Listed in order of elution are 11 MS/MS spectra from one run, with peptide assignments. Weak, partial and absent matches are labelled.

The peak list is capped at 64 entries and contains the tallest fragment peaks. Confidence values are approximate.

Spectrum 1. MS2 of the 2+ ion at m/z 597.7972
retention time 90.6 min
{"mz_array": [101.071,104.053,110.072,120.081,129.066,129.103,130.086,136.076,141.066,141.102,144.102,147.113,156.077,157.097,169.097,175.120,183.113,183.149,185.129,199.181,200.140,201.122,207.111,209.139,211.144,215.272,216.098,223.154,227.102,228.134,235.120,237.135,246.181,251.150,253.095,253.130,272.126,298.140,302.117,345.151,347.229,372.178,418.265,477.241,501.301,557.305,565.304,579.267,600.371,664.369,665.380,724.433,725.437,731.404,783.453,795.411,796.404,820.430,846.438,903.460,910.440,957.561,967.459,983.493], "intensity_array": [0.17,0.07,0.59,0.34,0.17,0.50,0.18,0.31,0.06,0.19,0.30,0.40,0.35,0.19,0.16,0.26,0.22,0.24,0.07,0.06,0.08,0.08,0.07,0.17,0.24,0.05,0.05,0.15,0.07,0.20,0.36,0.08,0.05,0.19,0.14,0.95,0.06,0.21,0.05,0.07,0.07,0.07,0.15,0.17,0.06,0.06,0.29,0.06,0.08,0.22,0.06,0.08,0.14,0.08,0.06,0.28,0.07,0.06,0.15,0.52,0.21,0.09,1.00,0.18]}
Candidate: AGVGDMVM[+15.9949]ATVK 99%
Modified residues: oxidation on M8; Precursor error: +1.2 ppm; Peptide ends: one end was not made by the enzyme
Fragment assignments: 101.071 = a2, 104.053 = immonium M, 129.066 = b2, 129.103 = y1-H2O, 130.086 = y1-NH3, 147.113 = y1, 200.140 = a3, 228.134 = b3, 246.181 = y2, 272.126 = int. VGD, 347.229 = y3, 418.265 = y4, 501.301 = y5-CH4SO, 565.304 = y5, 600.371 = y6-CH4SO, 664.369 = y6, 795.411 = y7, 846.438 = y8-CH4SO, 903.460 = y9-CH4SO, 910.440 = y8, 967.459 = y9

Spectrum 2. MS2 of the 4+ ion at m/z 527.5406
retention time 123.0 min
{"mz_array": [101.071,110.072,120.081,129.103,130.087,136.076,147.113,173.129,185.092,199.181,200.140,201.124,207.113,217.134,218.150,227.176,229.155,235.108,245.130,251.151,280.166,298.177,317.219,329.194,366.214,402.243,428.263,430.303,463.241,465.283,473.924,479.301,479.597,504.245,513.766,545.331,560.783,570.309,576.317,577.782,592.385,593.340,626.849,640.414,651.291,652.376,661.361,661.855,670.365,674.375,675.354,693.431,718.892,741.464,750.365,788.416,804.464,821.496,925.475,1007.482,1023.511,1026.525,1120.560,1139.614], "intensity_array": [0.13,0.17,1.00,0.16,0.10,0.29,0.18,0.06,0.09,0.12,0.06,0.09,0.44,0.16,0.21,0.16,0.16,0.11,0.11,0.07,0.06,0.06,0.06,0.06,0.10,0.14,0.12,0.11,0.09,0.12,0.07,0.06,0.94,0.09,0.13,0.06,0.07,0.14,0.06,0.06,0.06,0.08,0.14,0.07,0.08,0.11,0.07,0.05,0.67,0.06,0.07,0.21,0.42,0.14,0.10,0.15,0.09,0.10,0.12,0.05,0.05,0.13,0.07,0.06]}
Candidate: IAHLDLKPENILVDQSSSK 60%
Fragment assignments: 101.071 = immonium Q, 110.072 = immonium H, 129.103 = y1-H2O, 130.087 = y1-NH3, 147.113 = y1, 651.291 = y6, 750.365 = y7

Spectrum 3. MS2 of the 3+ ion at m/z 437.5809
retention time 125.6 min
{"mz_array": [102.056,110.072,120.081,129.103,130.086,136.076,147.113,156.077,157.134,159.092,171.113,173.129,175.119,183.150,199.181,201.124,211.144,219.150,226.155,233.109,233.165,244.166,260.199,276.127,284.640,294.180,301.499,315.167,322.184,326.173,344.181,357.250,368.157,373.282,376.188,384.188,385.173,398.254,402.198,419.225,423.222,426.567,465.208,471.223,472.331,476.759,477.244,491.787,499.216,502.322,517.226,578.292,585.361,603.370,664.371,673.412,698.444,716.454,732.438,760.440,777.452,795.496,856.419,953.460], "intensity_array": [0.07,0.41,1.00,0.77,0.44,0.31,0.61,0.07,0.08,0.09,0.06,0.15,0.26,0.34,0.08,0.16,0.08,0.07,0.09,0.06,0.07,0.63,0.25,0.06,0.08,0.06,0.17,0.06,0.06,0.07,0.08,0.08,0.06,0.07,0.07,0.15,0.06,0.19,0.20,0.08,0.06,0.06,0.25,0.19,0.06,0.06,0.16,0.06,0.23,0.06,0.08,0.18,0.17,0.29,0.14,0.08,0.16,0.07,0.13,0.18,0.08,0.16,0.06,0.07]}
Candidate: no confident match

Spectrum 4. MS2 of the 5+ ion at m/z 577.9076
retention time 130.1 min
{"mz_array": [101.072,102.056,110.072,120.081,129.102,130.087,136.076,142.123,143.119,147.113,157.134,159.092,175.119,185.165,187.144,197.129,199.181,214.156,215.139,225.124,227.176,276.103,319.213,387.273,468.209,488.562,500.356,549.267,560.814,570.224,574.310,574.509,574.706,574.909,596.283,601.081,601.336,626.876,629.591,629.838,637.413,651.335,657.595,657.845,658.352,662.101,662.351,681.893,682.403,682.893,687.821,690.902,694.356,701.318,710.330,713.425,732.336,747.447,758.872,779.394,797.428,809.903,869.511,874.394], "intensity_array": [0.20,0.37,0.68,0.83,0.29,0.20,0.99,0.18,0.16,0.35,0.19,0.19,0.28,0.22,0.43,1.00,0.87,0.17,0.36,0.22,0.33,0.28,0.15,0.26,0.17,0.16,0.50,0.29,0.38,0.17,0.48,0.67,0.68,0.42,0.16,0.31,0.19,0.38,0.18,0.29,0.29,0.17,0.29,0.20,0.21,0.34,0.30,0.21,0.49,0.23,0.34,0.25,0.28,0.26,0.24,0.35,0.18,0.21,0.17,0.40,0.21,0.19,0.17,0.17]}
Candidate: QLEDGRTLSDYNIQK[+57.0215]ESTLHLVLR 30%
Fragment assignments: 101.072 = a1, 102.056 = immonium E, 110.072 = immonium H, 136.076 = immonium Y, 175.119 = y1, 214.156 = a2, 225.124 = b2-NH3, 319.213 = y5++, 387.273 = y3, 468.209 = b4-H2O, 500.356 = y4, 549.267 = b10-H2O++, 574.310 = precursor-H2O^5, 574.509 = precursor-NH3^5, 574.706 = precursor-NH3^5 isotope, 574.909 = precursor-NH3^5 2nd isotope, 626.876 = y10++, 637.413 = y5, 658.352 = y16+++, 681.893 = y11-H2O++, 687.821 = b12-H2O++, 690.902 = y11++, 747.447 = y12++

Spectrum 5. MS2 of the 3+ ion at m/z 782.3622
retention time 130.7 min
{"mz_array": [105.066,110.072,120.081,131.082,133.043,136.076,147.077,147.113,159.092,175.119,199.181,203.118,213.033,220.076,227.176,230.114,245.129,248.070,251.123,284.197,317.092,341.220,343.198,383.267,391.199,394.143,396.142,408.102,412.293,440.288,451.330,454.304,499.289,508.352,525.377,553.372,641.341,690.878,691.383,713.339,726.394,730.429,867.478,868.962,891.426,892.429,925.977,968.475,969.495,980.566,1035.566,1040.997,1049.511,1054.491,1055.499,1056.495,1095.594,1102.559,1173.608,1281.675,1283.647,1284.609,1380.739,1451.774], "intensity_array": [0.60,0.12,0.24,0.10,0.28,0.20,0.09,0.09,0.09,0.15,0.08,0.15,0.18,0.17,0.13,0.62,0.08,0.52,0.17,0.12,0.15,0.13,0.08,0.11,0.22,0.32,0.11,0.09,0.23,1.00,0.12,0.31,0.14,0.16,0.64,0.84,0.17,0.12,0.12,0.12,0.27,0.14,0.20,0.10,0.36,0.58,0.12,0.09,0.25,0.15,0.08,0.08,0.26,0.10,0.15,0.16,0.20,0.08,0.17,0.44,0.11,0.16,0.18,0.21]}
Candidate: SC[+57.0215]C[+57.0215]SDGNIAVWDLHNQTLVR 99%
Modified residues: carbamidomethylation on C2 and carbamidomethylation on C3; Precursor error: -1.7 ppm; Peptide ends: one end was not made by the enzyme
Fragment assignments: 110.072 = immonium H, 133.043 = immonium C(cam), 159.092 = immonium W, 175.119 = y1, 220.076 = a2, 248.070 = b2, 284.197 = int. IAV, 343.198 = int. QTL, 408.102 = b3, 641.341 = y10++, 690.878 = y11++, 691.383 = y11++ isotope, 726.394 = y12++, 730.429 = y6, 867.478 = y7, 925.977 = y16++, 969.495 = y17++, 980.566 = y8, 1040.997 = y18-NH3++, 1049.511 = y18++, 1095.594 = y9, 1281.675 = y10, 1380.739 = y11, 1451.774 = y12

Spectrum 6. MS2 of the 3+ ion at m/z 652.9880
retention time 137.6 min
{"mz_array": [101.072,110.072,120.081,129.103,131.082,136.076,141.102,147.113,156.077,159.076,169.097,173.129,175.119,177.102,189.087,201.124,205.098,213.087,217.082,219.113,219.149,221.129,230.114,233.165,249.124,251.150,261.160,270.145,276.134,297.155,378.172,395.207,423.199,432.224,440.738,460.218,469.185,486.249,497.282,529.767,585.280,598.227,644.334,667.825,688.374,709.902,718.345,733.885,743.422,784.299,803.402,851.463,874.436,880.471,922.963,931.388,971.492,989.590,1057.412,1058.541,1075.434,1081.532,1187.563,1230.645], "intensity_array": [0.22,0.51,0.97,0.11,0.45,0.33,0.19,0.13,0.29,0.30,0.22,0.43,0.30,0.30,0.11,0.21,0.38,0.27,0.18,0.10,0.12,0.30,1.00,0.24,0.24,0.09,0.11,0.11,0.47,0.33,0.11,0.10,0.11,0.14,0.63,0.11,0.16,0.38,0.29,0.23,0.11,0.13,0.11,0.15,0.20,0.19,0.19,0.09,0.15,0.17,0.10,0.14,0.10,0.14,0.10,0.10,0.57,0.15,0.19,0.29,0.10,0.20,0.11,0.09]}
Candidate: GFAFVTFESPADAK[+57.0215]DAAR 75%
Fragment assignments: 120.081 = immonium F, 175.119 = y1, 177.102 = a2, 205.098 = b2, 276.134 = b3, 395.207 = a4, 423.199 = b4, 432.224 = y4, 486.249 = y9++, 529.767 = y10++, 585.280 = y11-H2O++, 667.825 = y12++, 688.374 = y6, 718.345 = y13++, 803.402 = y7, 874.436 = y8, 971.492 = y9, 1187.563 = y11

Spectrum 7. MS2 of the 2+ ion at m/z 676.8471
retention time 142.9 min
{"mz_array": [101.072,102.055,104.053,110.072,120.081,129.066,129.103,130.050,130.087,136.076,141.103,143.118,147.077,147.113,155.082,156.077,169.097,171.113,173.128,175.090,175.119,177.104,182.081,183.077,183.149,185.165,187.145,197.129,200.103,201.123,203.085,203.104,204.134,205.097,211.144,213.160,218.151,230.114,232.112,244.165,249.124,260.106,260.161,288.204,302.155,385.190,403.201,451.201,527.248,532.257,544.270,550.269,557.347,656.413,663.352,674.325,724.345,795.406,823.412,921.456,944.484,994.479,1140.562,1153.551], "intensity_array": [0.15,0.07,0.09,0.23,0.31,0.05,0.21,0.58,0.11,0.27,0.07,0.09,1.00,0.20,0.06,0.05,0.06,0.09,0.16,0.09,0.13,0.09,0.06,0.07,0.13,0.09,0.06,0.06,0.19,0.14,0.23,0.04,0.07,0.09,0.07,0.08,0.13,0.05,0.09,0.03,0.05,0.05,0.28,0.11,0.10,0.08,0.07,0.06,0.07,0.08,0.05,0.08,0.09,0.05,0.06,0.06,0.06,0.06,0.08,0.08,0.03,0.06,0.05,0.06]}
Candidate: MAVTFIGNSTAIQ 99%
Modified residues: none; Precursor error: -0.7 ppm; Peptide ends: one end was not made by the enzyme
Fragment assignments: 101.072 = immonium Q, 104.053 = immonium M, 120.081 = immonium F, 129.066 = y1-H2O, 130.050 = y1-NH3, 143.118 = int. AV-CO, 147.077 = y1, 171.113 = int. AV, 173.128 = int. VT-CO, 175.090 = a2, 201.123 = int. VT, 203.085 = b2, 249.124 = int. TF, 260.161 = y2, 302.155 = b3, 385.190 = b4-H2O, 403.201 = b4, 532.257 = b5-H2O, 550.269 = b5, 663.352 = b6, 921.456 = b9

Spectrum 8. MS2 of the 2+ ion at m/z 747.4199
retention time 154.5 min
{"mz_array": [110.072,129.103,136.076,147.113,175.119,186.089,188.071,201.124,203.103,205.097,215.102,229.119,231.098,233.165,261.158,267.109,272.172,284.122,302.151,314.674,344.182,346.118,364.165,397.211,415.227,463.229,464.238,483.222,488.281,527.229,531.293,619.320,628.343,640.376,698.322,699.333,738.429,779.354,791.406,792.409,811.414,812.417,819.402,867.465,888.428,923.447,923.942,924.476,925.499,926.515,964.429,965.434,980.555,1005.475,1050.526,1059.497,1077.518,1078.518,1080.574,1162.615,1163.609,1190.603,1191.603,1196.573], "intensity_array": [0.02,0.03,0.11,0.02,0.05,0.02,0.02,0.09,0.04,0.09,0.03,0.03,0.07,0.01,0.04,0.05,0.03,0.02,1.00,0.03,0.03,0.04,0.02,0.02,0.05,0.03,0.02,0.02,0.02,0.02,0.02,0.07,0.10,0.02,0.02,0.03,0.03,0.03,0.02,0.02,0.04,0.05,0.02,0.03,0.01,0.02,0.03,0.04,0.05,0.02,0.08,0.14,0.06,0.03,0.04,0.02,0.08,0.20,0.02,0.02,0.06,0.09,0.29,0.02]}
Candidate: VDSLVIEHIQVNK 65% or VDSLVIEHLQVNK 25%
The I/L forms fit the peaks equally well.
Fragment assignments (first sequence): 110.072 = immonium H, 129.103 = y1-H2O, 147.113 = y1, 215.102 = b2, 261.158 = y2, 284.122 = b3-H2O, 397.211 = b4-H2O, 488.281 = y4, 640.376 = y11++, 738.429 = y6, 867.465 = y7, 980.555 = y8

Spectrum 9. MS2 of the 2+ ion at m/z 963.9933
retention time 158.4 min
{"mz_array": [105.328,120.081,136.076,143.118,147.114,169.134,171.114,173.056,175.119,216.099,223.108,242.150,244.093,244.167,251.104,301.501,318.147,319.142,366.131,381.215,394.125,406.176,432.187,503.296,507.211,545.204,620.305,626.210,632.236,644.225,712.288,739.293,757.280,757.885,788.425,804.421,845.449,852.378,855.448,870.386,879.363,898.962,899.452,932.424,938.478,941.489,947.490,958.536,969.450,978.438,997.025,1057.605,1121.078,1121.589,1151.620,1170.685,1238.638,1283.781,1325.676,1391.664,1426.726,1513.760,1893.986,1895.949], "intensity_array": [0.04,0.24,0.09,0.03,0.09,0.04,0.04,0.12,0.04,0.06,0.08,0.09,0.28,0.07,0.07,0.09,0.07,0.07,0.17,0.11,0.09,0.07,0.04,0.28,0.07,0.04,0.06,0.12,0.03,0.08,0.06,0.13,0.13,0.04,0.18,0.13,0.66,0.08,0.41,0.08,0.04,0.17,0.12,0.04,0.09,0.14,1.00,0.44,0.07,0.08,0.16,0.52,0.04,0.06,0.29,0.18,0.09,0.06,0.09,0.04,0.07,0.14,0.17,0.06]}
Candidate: SYDYDLIVIGGGSGGLAAAK 90%
Modified residues: none; Precursor error: -0.7 ppm; Peptide ends: one end was not made by the enzyme
Fragment assignments: 136.076 = immonium Y, 147.114 = y1, 223.108 = a2, 242.150 = int. GLA, 251.104 = b2, 366.131 = b3, 394.125 = int. DYD, 507.211 = int. DYDL, 626.210 = b5-H2O, 644.225 = b5, 739.293 = b6-H2O, 788.425 = y10, 845.449 = y11, 852.378 = b7-H2O, 870.386 = b7, 958.536 = y12, 969.450 = b8, 1057.605 = y13, 1170.685 = y14, 1283.781 = y15

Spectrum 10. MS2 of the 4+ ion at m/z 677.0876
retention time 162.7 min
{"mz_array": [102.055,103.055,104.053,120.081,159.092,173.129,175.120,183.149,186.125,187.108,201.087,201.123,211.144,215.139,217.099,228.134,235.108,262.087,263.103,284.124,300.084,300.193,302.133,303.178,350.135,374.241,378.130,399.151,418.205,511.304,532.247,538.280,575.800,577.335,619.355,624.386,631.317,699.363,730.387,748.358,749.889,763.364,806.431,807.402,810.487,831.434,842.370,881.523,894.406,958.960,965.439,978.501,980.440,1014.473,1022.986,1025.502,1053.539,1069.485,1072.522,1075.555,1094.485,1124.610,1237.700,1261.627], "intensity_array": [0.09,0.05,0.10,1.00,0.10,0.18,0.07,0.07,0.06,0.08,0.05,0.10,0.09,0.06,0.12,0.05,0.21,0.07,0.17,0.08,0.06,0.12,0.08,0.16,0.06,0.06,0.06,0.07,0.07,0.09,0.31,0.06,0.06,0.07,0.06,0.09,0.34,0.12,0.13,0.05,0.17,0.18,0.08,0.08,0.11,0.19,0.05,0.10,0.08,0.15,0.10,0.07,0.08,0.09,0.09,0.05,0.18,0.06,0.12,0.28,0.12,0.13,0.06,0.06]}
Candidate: FSK[+57.0215]VEDMAELTC[+57.0215]LNEASVLHNLK 65% or FSKVE[+57.0215]DMAELTC[+57.0215]LNEASVLHNLK 5%
The doubt is over which residue is modified.
Fragment assignments (first sequence): 102.055 = immonium E, 104.053 = immonium M, 120.081 = immonium F, 187.108 = int. SV, 201.087 = int. AE, 215.139 = int. LT, 217.099 = b2-H2O, 228.134 = int. LN, 235.108 = b2, 262.087 = int. TC[+57.0215], 300.193 = int. SVL, 374.241 = y3, 511.304 = y4, 619.355 = y11++, 624.386 = y5, 631.317 = b5-NH3, 699.363 = y12++, 749.889 = y13++, 763.364 = b6, 806.431 = y14++, 810.487 = y7, 881.523 = y8, 894.406 = b7, 965.439 = b8, 1094.485 = b9, 1124.610 = y10, 1237.700 = y11

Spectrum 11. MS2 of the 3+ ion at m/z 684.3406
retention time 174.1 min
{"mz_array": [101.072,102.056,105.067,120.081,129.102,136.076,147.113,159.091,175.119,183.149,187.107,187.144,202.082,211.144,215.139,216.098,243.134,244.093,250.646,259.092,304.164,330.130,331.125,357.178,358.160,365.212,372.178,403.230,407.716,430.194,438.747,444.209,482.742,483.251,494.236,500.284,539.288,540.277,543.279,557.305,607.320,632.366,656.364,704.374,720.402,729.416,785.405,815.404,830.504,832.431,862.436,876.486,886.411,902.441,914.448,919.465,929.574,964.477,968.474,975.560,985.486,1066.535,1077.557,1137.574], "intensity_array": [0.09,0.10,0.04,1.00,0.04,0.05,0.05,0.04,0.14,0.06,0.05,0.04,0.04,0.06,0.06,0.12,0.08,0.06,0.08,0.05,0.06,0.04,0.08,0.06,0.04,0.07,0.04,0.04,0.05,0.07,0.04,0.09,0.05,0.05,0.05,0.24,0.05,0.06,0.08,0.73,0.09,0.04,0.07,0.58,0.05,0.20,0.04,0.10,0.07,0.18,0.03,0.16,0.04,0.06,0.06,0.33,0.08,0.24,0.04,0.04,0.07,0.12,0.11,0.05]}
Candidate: VSNELLEEAFSQFGPVER 99%
Modified residues: none; Precursor error: -0.4 ppm; Peptide ends: one end was not made by the enzyme
Fragment assignments: 101.072 = immonium Q, 102.056 = immonium E, 120.081 = immonium F, 175.119 = y1, 187.107 = b2, 202.082 = int. SN, 215.139 = int. EL-CO, 216.098 = int. SQ, 243.134 = int. EL, 244.093 = int. NE, 250.646 = y4++, 259.092 = int. EE, 304.164 = y2, 330.130 = int. EEA, 331.125 = int. SNE, 357.178 = int. NEL, 372.178 = int. LEE, 403.230 = y3, 407.716 = y7-H2O++, 430.194 = b4, 444.209 = int. SNEL, 500.284 = y4, 540.277 = y5-NH3, 543.279 = b5, 557.305 = y5, 656.364 = b6, 704.374 = y6, 785.405 = b7, 815.404 = y7-NH3, 832.431 = y7, 902.441 = y8-NH3, 914.448 = b8, 919.465 = y8, 985.486 = b9, 1066.535 = y9, 1137.574 = y10

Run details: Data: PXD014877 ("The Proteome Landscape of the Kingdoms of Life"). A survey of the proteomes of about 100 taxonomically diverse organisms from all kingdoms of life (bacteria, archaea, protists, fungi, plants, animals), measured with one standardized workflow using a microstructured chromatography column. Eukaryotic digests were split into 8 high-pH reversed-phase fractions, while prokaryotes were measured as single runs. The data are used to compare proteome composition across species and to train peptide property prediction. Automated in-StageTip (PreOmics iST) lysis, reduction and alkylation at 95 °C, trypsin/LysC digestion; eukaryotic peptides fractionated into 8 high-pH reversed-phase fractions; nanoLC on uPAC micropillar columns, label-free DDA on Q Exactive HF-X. Sample details: organism: Gallus gallus; fraction: high-pH fraction 7. Cleavage enzyme: trypsin. The technique used to fragment the peptides was HCD.